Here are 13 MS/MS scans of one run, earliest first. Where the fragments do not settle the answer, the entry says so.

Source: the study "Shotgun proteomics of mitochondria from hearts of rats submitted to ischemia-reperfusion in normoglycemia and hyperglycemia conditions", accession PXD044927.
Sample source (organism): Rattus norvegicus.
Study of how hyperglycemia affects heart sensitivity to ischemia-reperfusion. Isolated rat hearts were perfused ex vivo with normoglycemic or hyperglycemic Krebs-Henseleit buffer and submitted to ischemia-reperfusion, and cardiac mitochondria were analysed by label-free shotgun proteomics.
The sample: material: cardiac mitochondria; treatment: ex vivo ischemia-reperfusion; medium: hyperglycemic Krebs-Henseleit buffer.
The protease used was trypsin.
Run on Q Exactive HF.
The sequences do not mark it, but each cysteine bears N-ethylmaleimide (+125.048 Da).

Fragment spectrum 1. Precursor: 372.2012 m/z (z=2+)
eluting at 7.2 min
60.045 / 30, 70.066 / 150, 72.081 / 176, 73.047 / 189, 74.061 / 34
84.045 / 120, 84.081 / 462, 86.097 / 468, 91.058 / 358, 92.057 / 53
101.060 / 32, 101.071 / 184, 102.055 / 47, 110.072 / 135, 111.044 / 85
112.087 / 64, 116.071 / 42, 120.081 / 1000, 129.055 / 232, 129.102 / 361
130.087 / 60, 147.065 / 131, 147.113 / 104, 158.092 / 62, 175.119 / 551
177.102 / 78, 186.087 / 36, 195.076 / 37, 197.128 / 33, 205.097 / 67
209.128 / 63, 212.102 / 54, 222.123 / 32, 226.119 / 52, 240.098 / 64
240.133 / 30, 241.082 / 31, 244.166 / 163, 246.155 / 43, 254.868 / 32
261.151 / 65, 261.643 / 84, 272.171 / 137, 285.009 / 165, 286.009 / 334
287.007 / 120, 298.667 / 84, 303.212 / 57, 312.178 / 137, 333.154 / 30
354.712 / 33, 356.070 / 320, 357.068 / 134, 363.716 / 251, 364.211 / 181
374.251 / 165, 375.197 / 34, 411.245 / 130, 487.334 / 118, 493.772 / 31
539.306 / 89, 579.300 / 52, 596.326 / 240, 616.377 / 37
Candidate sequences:
- FGAVHGR - possible
Peak annotations: 72.081: imm V, 110.072: imm H, 112.087: imm R-NH3, 120.081: imm F, 158.092: y1-NH3, 175.119: y1, 177.102: a2, 205.097: b2, 261.643: y5-NH3 2+, 298.667: y6 2+, 539.306: y5, 579.300: y6-NH3, 596.326: y6

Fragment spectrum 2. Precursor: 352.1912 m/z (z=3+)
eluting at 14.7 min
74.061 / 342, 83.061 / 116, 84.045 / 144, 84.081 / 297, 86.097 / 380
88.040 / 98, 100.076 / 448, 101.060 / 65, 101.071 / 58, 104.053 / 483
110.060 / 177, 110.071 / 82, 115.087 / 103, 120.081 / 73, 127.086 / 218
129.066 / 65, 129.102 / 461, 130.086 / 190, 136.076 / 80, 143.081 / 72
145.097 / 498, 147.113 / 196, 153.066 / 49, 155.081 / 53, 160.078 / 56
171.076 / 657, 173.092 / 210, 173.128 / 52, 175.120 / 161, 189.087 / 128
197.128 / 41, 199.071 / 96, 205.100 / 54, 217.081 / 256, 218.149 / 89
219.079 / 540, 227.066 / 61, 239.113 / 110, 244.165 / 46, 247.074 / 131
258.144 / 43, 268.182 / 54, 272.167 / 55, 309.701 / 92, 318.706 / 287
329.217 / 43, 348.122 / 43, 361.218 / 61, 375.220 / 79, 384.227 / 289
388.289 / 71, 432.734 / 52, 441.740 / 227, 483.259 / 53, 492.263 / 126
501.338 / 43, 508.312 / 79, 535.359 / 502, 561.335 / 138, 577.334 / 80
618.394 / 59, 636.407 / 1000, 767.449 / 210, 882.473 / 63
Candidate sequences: none found

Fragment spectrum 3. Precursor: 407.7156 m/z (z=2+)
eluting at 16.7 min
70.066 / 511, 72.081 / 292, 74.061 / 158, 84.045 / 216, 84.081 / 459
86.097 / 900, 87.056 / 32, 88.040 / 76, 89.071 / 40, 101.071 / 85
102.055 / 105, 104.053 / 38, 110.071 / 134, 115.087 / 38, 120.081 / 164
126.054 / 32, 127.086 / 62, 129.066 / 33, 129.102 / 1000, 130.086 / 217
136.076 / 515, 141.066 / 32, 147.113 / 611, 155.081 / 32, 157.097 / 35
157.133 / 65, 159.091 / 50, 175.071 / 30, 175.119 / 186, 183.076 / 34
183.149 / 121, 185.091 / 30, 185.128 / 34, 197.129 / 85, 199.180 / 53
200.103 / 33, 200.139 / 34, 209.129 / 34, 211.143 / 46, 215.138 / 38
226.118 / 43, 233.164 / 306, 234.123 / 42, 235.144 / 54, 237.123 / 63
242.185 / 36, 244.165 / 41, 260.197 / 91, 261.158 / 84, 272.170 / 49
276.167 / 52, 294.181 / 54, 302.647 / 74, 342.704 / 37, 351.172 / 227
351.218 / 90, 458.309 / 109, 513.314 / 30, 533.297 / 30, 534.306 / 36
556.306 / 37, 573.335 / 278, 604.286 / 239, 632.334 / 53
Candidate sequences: unidentified

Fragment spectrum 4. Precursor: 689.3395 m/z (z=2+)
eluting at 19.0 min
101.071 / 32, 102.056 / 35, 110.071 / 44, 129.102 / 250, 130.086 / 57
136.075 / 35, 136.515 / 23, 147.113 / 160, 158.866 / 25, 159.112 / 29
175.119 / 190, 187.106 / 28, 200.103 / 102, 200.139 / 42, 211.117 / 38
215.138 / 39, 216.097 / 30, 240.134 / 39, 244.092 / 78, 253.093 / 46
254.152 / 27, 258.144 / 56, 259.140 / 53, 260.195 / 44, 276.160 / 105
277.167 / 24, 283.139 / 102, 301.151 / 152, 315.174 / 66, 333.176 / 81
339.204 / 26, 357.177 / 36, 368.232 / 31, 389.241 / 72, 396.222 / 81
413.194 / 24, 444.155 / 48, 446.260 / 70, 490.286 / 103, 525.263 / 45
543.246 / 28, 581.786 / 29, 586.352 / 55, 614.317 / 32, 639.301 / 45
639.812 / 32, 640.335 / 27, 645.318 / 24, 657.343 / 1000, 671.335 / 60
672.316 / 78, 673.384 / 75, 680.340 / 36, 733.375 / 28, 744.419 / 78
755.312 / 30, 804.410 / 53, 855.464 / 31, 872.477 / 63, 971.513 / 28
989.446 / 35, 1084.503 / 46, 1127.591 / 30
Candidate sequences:
- VSDGM(ox)QASGPATLK - probable
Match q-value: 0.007
Peak annotations: 101.071: imm Q, 129.102: y1-H2O, 130.086: y1-NH3, 147.113: y1, 159.112: a2, 187.106: b2, 260.195: y2, 586.352: y6, 673.384: y7, 744.419: y8, 872.477: y9

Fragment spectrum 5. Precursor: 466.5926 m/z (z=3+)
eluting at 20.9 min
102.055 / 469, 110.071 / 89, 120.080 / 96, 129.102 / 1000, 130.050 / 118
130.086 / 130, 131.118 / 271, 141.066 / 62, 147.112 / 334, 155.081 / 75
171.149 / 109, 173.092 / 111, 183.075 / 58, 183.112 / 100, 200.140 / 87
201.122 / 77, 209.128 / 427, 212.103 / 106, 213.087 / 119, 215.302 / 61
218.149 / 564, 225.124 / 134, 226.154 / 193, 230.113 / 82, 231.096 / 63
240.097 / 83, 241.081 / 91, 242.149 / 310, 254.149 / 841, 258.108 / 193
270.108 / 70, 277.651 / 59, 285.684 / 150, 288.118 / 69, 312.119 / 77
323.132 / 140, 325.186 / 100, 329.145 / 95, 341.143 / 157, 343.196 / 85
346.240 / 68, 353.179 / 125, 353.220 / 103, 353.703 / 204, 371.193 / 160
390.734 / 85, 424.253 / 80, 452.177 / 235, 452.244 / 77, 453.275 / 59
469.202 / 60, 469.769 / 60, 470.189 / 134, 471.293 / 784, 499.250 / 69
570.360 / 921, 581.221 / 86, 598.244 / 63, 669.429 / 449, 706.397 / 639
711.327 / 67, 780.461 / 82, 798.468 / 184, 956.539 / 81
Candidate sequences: no peptide assigned

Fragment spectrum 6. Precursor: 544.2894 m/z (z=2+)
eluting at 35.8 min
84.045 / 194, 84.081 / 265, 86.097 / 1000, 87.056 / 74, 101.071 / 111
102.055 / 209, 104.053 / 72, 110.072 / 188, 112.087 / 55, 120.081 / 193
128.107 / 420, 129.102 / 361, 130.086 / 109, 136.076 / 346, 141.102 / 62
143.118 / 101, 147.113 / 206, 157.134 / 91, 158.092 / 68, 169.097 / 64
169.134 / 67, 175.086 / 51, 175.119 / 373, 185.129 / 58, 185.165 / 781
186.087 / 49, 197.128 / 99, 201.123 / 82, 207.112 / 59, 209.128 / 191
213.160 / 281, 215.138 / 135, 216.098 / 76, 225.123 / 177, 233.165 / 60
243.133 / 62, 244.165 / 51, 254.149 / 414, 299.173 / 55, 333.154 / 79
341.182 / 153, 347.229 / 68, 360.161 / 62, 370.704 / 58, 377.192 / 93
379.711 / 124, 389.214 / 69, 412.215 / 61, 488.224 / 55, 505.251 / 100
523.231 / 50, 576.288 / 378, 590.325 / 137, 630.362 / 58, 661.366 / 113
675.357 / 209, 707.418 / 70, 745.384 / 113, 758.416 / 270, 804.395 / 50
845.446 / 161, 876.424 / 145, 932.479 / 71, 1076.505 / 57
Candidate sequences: no reliable match

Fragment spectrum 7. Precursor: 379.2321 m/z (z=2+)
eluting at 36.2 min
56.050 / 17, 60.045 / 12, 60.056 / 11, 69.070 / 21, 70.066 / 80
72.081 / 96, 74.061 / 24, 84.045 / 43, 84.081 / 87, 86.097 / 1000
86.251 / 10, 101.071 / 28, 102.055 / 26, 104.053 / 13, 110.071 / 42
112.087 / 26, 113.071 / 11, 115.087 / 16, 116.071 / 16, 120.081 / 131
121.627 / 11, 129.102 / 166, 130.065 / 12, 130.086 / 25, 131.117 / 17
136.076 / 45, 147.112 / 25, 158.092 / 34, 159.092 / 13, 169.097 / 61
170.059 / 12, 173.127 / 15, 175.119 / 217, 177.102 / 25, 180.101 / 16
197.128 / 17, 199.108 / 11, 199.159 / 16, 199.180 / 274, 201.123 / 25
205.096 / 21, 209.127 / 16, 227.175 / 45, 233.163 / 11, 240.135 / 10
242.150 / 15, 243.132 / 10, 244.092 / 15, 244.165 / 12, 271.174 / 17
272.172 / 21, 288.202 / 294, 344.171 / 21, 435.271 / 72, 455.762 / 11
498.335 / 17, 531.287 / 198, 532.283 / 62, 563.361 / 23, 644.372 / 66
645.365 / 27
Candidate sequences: not identified

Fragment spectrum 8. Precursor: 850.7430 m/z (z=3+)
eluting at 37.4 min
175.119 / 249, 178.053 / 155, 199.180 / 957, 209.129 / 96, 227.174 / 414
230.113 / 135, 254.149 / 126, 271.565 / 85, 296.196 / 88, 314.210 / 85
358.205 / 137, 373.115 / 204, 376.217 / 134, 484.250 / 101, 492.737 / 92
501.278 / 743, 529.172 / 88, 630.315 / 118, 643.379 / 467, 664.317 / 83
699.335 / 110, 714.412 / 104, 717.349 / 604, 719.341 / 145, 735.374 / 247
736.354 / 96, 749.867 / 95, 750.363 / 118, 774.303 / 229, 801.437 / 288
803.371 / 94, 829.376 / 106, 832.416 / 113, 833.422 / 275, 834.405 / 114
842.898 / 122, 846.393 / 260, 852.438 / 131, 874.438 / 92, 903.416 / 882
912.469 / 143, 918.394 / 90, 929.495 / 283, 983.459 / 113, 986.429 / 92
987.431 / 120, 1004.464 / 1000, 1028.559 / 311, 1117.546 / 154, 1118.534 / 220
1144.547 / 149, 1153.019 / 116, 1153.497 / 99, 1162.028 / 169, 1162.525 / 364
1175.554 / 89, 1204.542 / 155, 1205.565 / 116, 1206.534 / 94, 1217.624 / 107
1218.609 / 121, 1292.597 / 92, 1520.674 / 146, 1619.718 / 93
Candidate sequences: unknown

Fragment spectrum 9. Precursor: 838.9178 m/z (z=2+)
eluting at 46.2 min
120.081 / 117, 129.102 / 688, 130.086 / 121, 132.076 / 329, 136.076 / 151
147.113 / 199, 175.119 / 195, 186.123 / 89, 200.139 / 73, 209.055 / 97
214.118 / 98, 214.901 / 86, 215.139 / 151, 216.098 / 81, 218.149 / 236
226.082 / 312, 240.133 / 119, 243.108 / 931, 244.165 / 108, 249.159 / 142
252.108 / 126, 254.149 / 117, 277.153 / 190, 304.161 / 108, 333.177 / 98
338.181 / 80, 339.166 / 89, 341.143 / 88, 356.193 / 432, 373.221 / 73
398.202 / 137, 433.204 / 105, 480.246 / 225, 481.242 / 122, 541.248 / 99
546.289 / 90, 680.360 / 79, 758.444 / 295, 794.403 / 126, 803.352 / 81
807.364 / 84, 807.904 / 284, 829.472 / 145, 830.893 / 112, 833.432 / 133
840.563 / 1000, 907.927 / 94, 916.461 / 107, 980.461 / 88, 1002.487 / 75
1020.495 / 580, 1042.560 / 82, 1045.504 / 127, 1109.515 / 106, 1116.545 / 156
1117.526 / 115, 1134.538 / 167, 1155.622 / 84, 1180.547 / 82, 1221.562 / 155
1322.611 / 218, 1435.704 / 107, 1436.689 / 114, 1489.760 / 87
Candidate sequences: no confident match

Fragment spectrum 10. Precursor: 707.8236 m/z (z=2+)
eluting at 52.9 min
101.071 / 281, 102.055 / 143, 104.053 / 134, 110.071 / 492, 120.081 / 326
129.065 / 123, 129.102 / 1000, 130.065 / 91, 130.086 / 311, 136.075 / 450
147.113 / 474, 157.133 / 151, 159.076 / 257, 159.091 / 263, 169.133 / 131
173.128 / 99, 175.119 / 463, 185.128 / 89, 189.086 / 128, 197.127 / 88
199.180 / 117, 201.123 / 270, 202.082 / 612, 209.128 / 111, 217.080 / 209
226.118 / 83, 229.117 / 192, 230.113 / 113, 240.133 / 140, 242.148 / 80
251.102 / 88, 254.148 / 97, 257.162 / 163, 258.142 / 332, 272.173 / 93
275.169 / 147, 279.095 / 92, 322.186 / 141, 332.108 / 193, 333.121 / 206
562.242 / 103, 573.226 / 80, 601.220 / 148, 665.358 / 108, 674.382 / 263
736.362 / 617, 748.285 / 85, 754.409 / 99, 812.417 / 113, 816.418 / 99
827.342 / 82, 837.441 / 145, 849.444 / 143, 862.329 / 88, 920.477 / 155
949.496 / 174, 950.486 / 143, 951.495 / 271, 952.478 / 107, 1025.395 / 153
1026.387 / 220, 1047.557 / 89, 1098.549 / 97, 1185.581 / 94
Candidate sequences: unassigned

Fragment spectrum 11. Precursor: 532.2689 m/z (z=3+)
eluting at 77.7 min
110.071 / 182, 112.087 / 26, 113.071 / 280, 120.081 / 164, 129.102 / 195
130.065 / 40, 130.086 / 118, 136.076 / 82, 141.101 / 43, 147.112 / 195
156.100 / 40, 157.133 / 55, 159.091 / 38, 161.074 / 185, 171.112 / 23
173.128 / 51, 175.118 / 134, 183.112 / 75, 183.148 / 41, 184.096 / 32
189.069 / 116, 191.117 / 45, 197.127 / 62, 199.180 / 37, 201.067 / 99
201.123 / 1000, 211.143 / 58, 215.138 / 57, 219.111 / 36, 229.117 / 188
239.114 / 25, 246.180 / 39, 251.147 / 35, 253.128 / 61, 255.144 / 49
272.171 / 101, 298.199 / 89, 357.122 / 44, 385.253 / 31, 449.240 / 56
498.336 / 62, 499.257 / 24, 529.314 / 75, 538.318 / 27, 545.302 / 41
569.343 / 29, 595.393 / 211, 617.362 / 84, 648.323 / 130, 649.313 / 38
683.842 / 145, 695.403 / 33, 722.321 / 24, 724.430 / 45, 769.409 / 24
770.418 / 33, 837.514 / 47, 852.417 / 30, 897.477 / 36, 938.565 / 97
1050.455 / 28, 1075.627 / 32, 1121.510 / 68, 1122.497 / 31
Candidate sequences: unassigned
A peptide near this m/z would explain some peaks: GMAFLHTLEPLIPR [z=3] - 175.118: y1, 189.069: b2, 272.171: y2, 385.253: y3, 498.336: y4, 595.393: y5, 724.430: y6, 837.514: y7, 938.565: y8, 1075.627: y9

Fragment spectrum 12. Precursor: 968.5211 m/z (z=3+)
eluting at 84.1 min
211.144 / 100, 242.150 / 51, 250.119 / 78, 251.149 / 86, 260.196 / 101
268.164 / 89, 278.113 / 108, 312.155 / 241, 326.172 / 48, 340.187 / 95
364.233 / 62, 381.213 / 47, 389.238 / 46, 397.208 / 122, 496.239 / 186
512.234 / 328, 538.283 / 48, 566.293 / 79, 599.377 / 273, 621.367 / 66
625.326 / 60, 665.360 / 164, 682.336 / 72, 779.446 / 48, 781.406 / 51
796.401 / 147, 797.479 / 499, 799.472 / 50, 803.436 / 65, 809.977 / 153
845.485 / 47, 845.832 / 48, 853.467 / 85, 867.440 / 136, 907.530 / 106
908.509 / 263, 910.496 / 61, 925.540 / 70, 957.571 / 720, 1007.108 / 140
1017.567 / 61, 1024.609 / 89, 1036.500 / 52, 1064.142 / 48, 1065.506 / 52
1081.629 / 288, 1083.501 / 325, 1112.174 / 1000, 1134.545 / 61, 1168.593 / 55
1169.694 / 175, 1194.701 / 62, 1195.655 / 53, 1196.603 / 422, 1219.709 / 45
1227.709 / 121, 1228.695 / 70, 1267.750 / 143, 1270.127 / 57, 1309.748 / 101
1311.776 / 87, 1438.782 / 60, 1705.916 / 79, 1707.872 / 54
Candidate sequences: unknown
A peptide near this m/z would explain some peaks: IHISDVMATDLPGLEDLGVQPTPLELK [z=3] - 251.149: b2, 260.196: y2, 364.233: b3, 389.238: y3, 566.293: b5, 599.377: y5, 665.360: b6, 796.401: b7, 797.479: y7, 867.440: b8, 925.540: y8, 1024.609: y9, 1081.629: y10, 1194.701: y11, 1196.603: b11, 1438.782: y13

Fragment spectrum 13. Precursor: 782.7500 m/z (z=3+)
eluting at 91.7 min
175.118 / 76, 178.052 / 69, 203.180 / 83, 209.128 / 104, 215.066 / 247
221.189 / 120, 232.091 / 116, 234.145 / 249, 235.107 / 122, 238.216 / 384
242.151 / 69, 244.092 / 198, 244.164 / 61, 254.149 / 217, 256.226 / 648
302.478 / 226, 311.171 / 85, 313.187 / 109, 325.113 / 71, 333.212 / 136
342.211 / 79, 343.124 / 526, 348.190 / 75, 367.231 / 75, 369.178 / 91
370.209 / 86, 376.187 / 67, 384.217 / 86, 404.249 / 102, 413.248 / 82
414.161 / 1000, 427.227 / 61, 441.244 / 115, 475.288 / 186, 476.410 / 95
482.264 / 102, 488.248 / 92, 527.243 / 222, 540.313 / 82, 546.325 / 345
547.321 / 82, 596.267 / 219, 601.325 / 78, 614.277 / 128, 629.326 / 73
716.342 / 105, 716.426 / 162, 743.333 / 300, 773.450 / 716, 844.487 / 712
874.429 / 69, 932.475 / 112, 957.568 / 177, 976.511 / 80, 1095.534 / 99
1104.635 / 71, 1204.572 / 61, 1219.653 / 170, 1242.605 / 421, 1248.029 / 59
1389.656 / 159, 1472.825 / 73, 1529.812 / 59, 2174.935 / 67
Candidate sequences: no peptide assigned